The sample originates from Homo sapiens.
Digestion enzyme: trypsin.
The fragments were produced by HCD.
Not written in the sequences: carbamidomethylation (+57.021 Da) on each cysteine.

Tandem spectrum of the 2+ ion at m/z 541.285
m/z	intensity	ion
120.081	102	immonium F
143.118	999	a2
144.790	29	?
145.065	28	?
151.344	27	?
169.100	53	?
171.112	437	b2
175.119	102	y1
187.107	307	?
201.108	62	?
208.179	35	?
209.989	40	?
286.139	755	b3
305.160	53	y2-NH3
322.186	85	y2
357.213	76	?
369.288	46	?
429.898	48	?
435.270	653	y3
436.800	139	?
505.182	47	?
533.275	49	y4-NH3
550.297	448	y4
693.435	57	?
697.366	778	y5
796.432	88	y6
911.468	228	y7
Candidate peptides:
1. GIDVFN(deam)LFR - 99%
Modified residues: deamidation on N6; Bonds covered: 7 of 8; Taxon: Homo sapiens; Neutral mass: 1080.555 Da; Stretches of unproven order: G1-I2